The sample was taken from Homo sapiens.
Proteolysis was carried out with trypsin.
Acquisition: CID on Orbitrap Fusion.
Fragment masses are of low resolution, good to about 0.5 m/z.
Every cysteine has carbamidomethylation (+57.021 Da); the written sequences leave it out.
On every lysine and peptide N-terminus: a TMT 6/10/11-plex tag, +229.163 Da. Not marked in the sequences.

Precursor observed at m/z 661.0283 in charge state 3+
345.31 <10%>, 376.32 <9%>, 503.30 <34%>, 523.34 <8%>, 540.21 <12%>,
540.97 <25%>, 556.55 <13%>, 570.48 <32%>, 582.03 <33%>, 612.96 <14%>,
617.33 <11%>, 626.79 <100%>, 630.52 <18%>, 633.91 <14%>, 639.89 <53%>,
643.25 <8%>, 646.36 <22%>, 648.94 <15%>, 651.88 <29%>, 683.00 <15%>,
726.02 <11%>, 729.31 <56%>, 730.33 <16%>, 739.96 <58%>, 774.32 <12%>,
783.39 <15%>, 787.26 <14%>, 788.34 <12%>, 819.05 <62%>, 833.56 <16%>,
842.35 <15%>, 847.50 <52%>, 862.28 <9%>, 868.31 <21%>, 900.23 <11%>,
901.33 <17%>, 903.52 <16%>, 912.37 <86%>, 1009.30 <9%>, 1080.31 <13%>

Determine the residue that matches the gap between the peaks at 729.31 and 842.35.
Between the peaks lies a gap of 113.04, matching leucine or isoleucine (L/I), for which the residue mass is 113.08.

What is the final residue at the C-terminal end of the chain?
R (arginine).

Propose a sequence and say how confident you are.
DTGRYGFLLPESQIR [secure, 99%]

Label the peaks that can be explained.
345.31 -> b1; 503.30 -> y4; 570.48 -> b8^2; 626.79 -> b9^2; 729.31 -> y6; 730.33 -> y6 iso1; 739.96 -> y12^2 or b11^2; 783.39 -> b12^2; 819.05 -> y14^2; 842.35 -> y7; 847.50 -> b13^2

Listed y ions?
y4, y6, y7 and y14.

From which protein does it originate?
Carboxypeptidase B (CPB1, P15086), residues 381 to 395.